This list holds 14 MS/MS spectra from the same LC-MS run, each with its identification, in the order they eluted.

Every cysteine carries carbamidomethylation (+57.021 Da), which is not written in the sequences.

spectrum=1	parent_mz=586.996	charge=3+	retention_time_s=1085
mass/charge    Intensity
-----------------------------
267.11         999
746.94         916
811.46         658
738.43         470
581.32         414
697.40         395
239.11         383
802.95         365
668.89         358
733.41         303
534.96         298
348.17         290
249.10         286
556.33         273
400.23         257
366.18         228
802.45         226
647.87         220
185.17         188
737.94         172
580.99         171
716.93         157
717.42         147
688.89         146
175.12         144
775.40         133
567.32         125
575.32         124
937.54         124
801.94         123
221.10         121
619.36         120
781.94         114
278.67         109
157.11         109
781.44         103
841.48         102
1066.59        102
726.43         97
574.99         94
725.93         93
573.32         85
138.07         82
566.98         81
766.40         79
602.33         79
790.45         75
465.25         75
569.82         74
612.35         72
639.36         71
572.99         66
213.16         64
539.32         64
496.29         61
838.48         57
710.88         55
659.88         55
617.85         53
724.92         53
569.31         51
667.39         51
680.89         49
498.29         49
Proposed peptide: HEVVAVVTRPDRPAGR (firm)
What each peak is: {"157.11": "y1-18", "175.12": "y1", "239.11": "a2", "249.10": "b2-18", "267.11": "b2", "278.67": "y5(2+)", "348.17": "b3-18", "366.18": "b3", "400.23": "y4", "465.25": "b4", "496.29": "b9(2+)", "498.29": "y14(3+)", "556.33": "y5", "580.99": "prec-18(3+)", "581.32": "prec-17(3+)", "602.33": "b11(2+)", "612.35": "y11(2+)", "639.36": "y12-17(2+)", "647.87": "y12(2+)", "688.89": "y13-17(2+)", "697.40": "y13(2+)", "737.94": "y14-18(2+)", "738.43": "y14-17(2+)", "746.94": "y14(2+)", "802.45": "y15-18(2+)", "802.95": "y15-17(2+)", "811.46": "y15(2+)"}

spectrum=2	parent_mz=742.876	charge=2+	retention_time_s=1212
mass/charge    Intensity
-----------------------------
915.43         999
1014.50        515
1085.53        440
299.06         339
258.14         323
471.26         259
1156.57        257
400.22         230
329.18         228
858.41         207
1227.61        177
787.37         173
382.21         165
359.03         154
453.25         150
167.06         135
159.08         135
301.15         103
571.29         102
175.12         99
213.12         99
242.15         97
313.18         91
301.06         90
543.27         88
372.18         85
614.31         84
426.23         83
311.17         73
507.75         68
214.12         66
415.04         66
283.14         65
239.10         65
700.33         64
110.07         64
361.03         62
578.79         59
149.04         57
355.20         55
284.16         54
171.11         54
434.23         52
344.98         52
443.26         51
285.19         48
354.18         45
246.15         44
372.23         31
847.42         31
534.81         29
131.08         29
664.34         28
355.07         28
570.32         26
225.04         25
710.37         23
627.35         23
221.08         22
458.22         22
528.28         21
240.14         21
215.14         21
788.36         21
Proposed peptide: SAVAAAVGASEHTSAR (firm)
What each peak is: {"110.07": "imm(H)", "131.08": "a2", "159.08": "b2", "171.11": "int. AV", "175.12": "y1", "214.12": "int. AAA", "240.14": "b3-18", "242.15": "int. AVA", "246.15": "y2", "258.14": "b3", "311.17": "b4-18", "313.18": "int. AVAA", "329.18": "b4", "382.21": "b5-18", "400.22": "b5", "434.23": "y4", "443.26": "a6", "453.25": "b6-18", "458.22": "y9(2+)", "471.26": "b6", "507.75": "y10(2+)", "543.27": "y11(2+)", "570.32": "b7", "571.29": "y5", "578.79": "y12(2+)", "614.31": "y13(2+)", "627.35": "b8", "700.33": "y6", "787.37": "y7", "858.41": "y8", "915.43": "y9", "1014.50": "y10", "1085.53": "y11", "1156.57": "y12", "1227.61": "y13"}

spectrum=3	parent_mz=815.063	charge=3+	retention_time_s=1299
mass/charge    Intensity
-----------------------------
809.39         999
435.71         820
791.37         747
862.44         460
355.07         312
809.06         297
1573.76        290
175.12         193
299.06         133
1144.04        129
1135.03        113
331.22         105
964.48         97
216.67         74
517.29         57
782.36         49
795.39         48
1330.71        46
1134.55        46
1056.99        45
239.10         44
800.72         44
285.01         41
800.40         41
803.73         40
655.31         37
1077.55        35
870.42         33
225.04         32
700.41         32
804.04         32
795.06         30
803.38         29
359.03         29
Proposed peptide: RAATAYLDAGSGPVQDSHEGERR (good)
What each peak is: {"175.12": "y1", "331.22": "y2", "435.71": "y7(2+)", "517.29": "y4", "655.31": "y11(2+)", "782.36": "y15-18(2+)", "791.37": "y15(2+)", "809.06": "prec-18(3+)", "809.39": "prec-17(3+)", "862.44": "b8", "870.42": "y7", "1056.99": "b21(2+)", "1077.55": "b11", "1134.55": "b12", "1135.03": "b22(2+)", "1144.04": "y22(2+)", "1573.76": "b16"}

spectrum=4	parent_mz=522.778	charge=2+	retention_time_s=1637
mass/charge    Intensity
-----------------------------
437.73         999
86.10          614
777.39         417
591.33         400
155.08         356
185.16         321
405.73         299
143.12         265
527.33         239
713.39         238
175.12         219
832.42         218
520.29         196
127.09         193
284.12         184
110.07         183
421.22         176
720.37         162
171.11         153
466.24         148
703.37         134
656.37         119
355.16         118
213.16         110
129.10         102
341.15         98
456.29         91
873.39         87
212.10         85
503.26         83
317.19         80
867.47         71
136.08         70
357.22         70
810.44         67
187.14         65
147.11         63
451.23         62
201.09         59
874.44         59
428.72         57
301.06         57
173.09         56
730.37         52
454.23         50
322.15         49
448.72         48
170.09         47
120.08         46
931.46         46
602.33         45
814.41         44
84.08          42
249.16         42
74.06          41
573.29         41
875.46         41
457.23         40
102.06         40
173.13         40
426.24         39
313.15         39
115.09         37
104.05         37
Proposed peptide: LGPGEAVVM[Oxidation]R (firm)
What each peak is: {"86.10": "imm(L/I)", "102.06": "imm(E)", "104.05": "imm(M)", "127.09": "int. GP-28", "143.12": "a2", "155.08": "int. GP", "171.11": "b2", "173.09": "int. EA-28", "175.12": "y1", "201.09": "int. EA", "212.10": "int. GPG", "284.12": "int. PGE", "322.15": "y2", "341.15": "int. GPGE", "355.16": "int. PGEA", "357.22": "y3-64", "405.73": "y8-64(2+)", "421.22": "y3", "426.24": "a5", "428.72": "y8-18(2+)", "437.73": "y8(2+)", "454.23": "b5", "456.29": "y4-64", "457.23": "y9-18(2+)", "466.24": "y9(2+)", "520.29": "y4", "527.33": "y5-64", "591.33": "y5", "656.37": "y6-64", "713.39": "y7-64", "720.37": "y6", "777.39": "y7", "810.44": "y8-64", "867.47": "y9-64", "874.44": "y8", "931.46": "y9"}
Likely co-fragmented peptide: VIETVADAAR [z=2] - b2 213.16, y3 317.19, y5 503.26, y6 602.33, y7 703.37, y8 832.42

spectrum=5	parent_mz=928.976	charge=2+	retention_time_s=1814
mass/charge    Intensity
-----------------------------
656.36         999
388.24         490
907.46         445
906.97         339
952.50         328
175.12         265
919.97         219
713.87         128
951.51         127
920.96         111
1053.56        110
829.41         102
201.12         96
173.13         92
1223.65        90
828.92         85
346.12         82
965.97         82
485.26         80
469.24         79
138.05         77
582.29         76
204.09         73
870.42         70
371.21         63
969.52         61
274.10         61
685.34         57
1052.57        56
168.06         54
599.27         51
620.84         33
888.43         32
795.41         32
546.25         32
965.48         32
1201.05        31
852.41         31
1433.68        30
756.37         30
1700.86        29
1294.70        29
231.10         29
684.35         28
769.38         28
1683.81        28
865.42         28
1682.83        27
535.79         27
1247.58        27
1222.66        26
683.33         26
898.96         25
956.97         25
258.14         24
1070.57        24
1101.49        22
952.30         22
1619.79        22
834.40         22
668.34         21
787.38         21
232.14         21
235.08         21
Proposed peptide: TVTEDAGLTPVAGAADGRR (good)
What each peak is: {"173.13": "a2", "175.12": "y1", "201.12": "b2", "231.10": "int. TE", "346.12": "int. TED", "371.21": "y3-17", "388.24": "y3", "485.26": "y10(2+)", "535.79": "y11(2+)", "546.25": "b5", "599.27": "b6-18", "620.84": "y13(2+)", "656.36": "y14(2+)", "684.35": "y7-18", "685.34": "y7-17", "713.87": "y15(2+)", "756.37": "y8-17", "769.38": "b8-18", "787.38": "b8", "828.92": "y17(2+)", "870.42": "b9-18", "888.43": "b9", "919.97": "prec-18(2+)", "951.51": "y10-18", "952.50": "y10-17", "969.52": "y10", "1052.57": "y11-18", "1053.56": "y11-17", "1070.57": "y11", "1222.66": "y13-18", "1223.65": "y13-17", "1294.70": "y14-17", "1682.83": "b18"}

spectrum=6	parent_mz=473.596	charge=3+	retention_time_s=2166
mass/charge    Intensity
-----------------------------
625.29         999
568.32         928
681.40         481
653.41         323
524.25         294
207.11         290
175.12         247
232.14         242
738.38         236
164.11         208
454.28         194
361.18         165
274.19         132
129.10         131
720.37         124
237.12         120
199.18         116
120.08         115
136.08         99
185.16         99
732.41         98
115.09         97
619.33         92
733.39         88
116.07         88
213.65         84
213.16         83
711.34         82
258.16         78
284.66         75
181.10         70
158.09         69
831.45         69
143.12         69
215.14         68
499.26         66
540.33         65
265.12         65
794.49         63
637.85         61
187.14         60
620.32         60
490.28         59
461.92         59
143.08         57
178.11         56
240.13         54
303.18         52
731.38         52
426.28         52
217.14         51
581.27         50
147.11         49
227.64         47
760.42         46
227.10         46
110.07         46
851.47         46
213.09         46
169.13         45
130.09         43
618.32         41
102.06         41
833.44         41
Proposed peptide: RTPVNLLTYEGR (firm)
What each peak is: {"102.06": "imm(E)", "136.08": "imm(Y)", "158.09": "y1-17", "175.12": "y1", "178.11": "b3(2+)", "181.10": "y3(2+)", "187.14": "int. LT-28", "215.14": "int. LT", "227.64": "b4(2+)", "232.14": "y2", "237.12": "int. TY-28", "258.16": "b2", "265.12": "int. TY", "284.66": "b5(2+)", "361.18": "y3", "426.28": "a4", "454.28": "b4", "524.25": "y4", "540.33": "a5", "568.32": "b5", "625.29": "y5", "653.41": "a6", "681.40": "b6", "720.37": "y6-18", "738.38": "y6", "794.49": "b7", "851.47": "y7"}

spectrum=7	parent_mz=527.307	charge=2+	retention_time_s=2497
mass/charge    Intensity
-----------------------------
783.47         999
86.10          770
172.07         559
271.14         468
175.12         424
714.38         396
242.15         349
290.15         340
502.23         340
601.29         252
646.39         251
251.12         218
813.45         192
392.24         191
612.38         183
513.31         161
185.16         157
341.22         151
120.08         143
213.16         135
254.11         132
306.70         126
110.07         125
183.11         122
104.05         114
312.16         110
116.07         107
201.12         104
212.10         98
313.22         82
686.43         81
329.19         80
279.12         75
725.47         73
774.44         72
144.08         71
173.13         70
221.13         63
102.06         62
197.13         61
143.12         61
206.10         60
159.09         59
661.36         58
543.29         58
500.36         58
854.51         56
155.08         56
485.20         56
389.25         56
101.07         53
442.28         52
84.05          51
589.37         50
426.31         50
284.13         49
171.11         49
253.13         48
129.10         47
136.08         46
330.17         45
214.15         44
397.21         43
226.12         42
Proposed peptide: NGVPGELLVR (firm)
What each peak is: {"84.05": "imm(E-18)", "86.10": "imm(L/I)", "102.06": "imm(E)", "144.08": "a2", "172.07": "b2", "175.12": "y1", "253.13": "b3-18", "254.11": "b3-17", "271.14": "b3", "284.13": "int. PGE", "392.24": "y7(2+)", "397.21": "int. PGEL", "500.36": "y4", "686.43": "y6", "783.47": "y7"}
Likely co-fragmented peptide: AGIVLVPDDR [z=2] - b3 242.15, y2 290.15, b4 341.22, y4 502.23, y5 601.29, y6 714.38, y7 813.45

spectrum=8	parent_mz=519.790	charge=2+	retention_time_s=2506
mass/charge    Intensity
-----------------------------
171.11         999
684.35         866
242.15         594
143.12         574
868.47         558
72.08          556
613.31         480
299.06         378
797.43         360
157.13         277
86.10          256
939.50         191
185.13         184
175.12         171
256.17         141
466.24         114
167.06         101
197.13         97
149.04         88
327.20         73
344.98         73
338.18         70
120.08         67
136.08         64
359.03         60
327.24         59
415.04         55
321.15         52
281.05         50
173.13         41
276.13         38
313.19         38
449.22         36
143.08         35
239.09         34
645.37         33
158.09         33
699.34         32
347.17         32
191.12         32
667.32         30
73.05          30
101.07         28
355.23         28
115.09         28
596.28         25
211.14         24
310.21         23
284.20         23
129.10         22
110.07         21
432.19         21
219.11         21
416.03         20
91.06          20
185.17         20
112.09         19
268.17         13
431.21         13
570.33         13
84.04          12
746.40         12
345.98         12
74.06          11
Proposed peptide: VAALAFQYR (firm)
What each peak is: {"72.08": "imm(V)", "84.04": "imm(Q-17)", "86.10": "imm(L/I)", "101.07": "imm(Q)", "112.09": "imm(R-17)", "115.09": "int. AA-28", "120.08": "imm(F)", "136.08": "imm(Y)", "143.08": "int. AA", "143.12": "a2", "157.13": "int. AL-28", "158.09": "y1-17", "171.11": "b2", "175.12": "y1", "185.13": "int. AL", "191.12": "int. AF-28", "219.11": "int. AF", "242.15": "b3", "256.17": "int. AAL", "276.13": "int. FQ", "321.15": "y2-17", "327.20": "int. AALA", "327.24": "a4", "338.18": "y2", "347.17": "int. AFQ", "355.23": "b4", "449.22": "y3-17", "466.24": "y3", "596.28": "y4-17", "613.31": "y4", "667.32": "y5-17", "684.35": "y5", "797.43": "y6", "868.47": "y7", "939.50": "y8"}

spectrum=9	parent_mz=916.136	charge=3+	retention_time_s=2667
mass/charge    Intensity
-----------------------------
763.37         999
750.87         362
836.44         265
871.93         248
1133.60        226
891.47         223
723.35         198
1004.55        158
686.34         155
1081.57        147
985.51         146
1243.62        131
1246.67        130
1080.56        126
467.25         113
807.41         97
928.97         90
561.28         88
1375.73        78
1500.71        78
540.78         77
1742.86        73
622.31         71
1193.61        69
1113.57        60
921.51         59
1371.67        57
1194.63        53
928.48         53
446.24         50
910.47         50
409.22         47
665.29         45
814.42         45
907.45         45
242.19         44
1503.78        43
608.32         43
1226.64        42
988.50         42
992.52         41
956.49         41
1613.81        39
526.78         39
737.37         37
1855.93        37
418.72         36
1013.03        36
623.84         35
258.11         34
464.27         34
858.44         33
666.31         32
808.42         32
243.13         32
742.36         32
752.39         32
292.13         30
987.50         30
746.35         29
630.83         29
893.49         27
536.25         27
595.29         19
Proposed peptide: GRLHGSDLPFYQEIELKPAGEYAR (firm)
What each peak is: {"242.19": "int. LK", "243.13": "int. EI", "258.11": "int. QE", "292.13": "int. YQ", "409.22": "y3", "418.72": "b8(2+)", "446.24": "y8(2+)", "464.27": "b4", "467.25": "b9(2+)", "536.25": "int. PFYQ", "540.78": "b10(2+)", "595.29": "y5", "608.32": "b6", "622.31": "b11(2+)", "623.84": "y11(2+)", "665.29": "int. PFYQE", "666.31": "y6", "686.34": "b12(2+)", "723.35": "b7", "742.36": "b13-17(2+)", "746.35": "y7-17", "750.87": "b13(2+)", "752.39": "y13(2+)", "763.37": "y7", "807.41": "b14(2+)", "836.44": "b8", "871.93": "b15(2+)", "891.47": "y8", "907.45": "y15(2+)", "910.47": "prec-17(3+)", "928.48": "b16(2+)", "928.97": "b16(2+) isotope", "992.52": "b17(2+)", "1004.55": "y9", "1080.56": "b10", "1081.57": "b10 isotope", "1113.57": "y19(2+)", "1133.60": "y10", "1243.62": "b11", "1246.67": "y11", "1371.67": "b12", "1375.73": "y12", "1500.71": "b13", "1503.78": "y13", "1613.81": "b14", "1742.86": "b15", "1855.93": "b16"}

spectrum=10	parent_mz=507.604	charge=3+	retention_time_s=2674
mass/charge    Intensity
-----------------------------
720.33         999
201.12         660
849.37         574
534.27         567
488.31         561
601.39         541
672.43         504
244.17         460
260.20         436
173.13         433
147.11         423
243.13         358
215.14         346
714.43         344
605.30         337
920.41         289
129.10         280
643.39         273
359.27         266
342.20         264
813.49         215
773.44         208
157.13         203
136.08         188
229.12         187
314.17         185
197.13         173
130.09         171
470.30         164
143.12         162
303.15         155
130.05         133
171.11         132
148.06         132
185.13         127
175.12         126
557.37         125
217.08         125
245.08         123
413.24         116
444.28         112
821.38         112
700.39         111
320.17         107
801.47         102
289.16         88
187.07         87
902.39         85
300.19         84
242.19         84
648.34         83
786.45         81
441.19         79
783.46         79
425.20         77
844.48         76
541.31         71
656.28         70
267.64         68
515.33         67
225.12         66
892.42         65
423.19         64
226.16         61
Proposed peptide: YRVDADEAIEVLK (firm)
What each peak is: {"129.10": "y1-18", "130.09": "y1-17", "136.08": "imm(Y)", "147.11": "y1", "157.13": "int. AI-28", "185.13": "int. AI", "187.07": "int. DA", "215.14": "int. IE-28", "217.08": "int. DE-28", "225.12": "int. IE-18", "229.12": "int. EV", "242.19": "y2-18", "243.13": "int. IE", "245.08": "int. DE", "260.20": "y2", "267.64": "b4(2+)", "303.15": "b2-17", "314.17": "int. EAI", "320.17": "b2", "342.20": "int. IEV", "359.27": "y3", "413.24": "int. AIEV", "470.30": "y4-18", "488.31": "y4", "534.27": "b4", "601.39": "y5", "605.30": "b5", "672.43": "y6", "720.33": "b6", "783.46": "y7-18", "801.47": "y7", "821.38": "a7", "849.37": "b7", "892.42": "a8", "902.39": "b8-18", "920.41": "b8"}
Likely co-fragmented peptide: SLVAGAGGLLR [z=2] - y1 175.12, b2 201.12, b3 300.19, y5 515.33, y7 643.39, y8 714.43

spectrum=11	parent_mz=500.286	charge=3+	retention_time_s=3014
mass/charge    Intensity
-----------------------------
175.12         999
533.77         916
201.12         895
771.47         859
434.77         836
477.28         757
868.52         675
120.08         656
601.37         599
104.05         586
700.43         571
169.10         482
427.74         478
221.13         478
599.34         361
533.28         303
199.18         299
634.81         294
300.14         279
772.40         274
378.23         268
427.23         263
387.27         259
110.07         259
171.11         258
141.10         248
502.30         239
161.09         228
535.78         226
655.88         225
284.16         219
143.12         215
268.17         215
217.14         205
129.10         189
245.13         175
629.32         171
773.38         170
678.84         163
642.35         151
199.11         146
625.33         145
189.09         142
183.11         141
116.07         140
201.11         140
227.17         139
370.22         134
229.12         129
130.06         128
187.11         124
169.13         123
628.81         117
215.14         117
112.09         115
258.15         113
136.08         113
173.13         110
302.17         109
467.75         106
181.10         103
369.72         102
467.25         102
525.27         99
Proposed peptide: TSLMLPTPDVLRR (good)
What each peak is: {"104.05": "imm(M)", "112.09": "imm(R-17)", "161.09": "a2", "175.12": "y1", "189.09": "b2", "284.16": "b3-18", "302.17": "b3", "369.72": "y6-17(2+)", "378.23": "y6(2+)", "477.28": "y8(2+)", "599.34": "y10(2+)", "655.88": "y11(2+)"}
Likely co-fragmented peptide: MPAVVDLVR [z=2] - b3 300.14, y3 387.27, y4 502.30, y5 601.37, y6 700.43, y7 771.47, y8 868.52

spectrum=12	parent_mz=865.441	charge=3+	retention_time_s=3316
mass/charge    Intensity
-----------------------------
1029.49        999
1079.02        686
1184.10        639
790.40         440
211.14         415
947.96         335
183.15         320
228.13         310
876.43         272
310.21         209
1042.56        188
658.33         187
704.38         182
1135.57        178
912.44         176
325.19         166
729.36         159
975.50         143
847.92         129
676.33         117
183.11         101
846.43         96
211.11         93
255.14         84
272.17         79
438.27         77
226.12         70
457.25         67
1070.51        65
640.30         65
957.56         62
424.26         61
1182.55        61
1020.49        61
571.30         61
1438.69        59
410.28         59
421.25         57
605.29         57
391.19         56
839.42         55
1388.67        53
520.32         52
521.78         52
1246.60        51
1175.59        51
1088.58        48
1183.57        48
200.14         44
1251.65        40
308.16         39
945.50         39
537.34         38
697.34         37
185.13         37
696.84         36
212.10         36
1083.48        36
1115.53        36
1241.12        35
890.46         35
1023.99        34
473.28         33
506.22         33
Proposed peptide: INPLVYAEDGDRYLVFASNGGAPR (firm)
What each peak is: {"183.15": "int. PL-28", "200.14": "a2", "211.11": "b2-17", "211.14": "int. PL", "212.10": "int. NP", "226.12": "int. GAP", "228.13": "b2", "255.14": "y2-17", "272.17": "y2", "308.16": "b3-17", "310.21": "int. PLV", "325.19": "b3", "410.28": "a4", "421.25": "b4-17", "424.26": "int. NPLV", "438.27": "b4", "457.25": "y5", "473.28": "int. PLVY", "520.32": "b5-17", "537.34": "b5", "571.30": "y6", "658.33": "y7", "704.38": "y13(2+)", "729.36": "y8", "790.40": "y15(2+)", "847.92": "y16(2+)", "876.43": "y9", "912.44": "y17(2+)", "947.96": "y18(2+)", "975.50": "y10", "1020.49": "y19-18(2+)", "1029.49": "y19(2+)", "1070.51": "y20-17(2+)", "1079.02": "y20(2+)", "1088.58": "y11", "1135.57": "y21(2+)", "1175.59": "y22-17(2+)", "1184.10": "y22(2+)", "1241.12": "y23(2+)", "1251.65": "y12"}

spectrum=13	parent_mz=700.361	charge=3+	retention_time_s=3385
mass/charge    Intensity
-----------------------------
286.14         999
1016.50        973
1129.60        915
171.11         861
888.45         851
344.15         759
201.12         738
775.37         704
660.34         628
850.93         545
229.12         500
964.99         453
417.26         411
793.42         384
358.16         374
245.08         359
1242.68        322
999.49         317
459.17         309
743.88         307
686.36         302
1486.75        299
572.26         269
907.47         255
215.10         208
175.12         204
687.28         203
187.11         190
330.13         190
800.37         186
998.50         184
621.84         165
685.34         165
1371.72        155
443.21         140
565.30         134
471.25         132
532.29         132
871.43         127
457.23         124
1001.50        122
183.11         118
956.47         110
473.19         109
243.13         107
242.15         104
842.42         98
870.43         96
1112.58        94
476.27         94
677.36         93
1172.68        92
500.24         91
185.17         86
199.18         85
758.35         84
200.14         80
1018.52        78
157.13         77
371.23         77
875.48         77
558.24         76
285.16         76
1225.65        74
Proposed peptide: GIDLDVDELLQLDQDNRK (firm)
What each peak is: {"171.11": "b2", "187.11": "int. DV-28", "201.12": "int. ID-28", "215.10": "int. DV", "229.12": "int. ID", "242.15": "int. LQ", "243.13": "int. EL", "245.08": "int. DE", "286.14": "b3", "330.13": "int. DVD", "344.15": "int. DLD", "358.16": "int. DEL", "417.26": "y3", "443.21": "int. DLDV", "457.23": "int. IDLD", "459.17": "int. DVDE", "471.25": "int. DELL", "500.24": "y8-17(2+)", "532.29": "y4", "565.30": "y9(2+)", "621.84": "y10(2+)", "660.34": "y5", "677.36": "y11-18(2+)", "686.36": "y11(2+)", "743.88": "y12(2+)", "758.35": "y6-17", "775.37": "y6", "793.42": "y13(2+)", "842.42": "y14-17(2+)", "850.93": "y14(2+)", "871.43": "y7-17", "888.45": "y7", "907.47": "y15(2+)", "956.47": "y16-17(2+)", "964.99": "y16(2+)", "998.50": "y8-18", "999.49": "y8-17", "1016.50": "y8", "1112.58": "y9-17", "1129.60": "y9", "1225.65": "y10-17", "1242.68": "y10", "1371.72": "y11", "1486.75": "y12"}

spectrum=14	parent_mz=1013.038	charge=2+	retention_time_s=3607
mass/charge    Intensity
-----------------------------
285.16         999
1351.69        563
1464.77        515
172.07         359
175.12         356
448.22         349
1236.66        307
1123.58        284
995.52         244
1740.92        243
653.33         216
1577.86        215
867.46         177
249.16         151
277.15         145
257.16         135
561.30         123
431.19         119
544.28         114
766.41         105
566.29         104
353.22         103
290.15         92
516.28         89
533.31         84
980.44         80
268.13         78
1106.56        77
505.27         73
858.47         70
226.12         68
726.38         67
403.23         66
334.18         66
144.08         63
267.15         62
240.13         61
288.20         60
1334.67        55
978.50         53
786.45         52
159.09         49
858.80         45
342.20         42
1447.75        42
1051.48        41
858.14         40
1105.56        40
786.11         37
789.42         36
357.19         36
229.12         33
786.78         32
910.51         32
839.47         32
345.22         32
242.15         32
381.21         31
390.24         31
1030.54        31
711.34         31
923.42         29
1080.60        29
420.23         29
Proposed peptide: NGIYIIDLQQTLSYIDR (firm)
What each peak is: {"144.08": "a2", "172.07": "b2", "175.12": "y1", "229.12": "int. ID", "242.15": "int. LQ", "249.16": "int. IY-28", "257.16": "a3", "267.15": "b3-18", "268.13": "b3-17", "277.15": "int. IY", "285.16": "b3", "290.15": "y2", "334.18": "int. GIY", "342.20": "int. IID", "390.24": "int. IYI", "403.23": "y3", "420.23": "a4", "431.19": "b4-17", "448.22": "b4", "505.27": "int. YIID", "533.31": "a5", "544.28": "b5-17", "561.30": "b5", "566.29": "y4", "653.33": "y5", "766.41": "y6", "789.42": "b7", "867.46": "y7", "978.50": "y8-17", "995.52": "y8", "1105.56": "y9-18", "1106.56": "y9-17", "1123.58": "y9", "1236.66": "y10", "1334.67": "y11-17", "1351.69": "y11", "1447.75": "y12-17", "1464.77": "y12", "1577.86": "y13", "1740.92": "y14"}

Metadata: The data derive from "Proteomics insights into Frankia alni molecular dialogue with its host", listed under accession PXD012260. This sample is of Frankia alni ACN14a origin. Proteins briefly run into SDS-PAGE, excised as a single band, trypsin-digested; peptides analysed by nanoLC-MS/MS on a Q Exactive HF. Conditions of this sample: strain: ACN14a. The sample was digested using trypsin.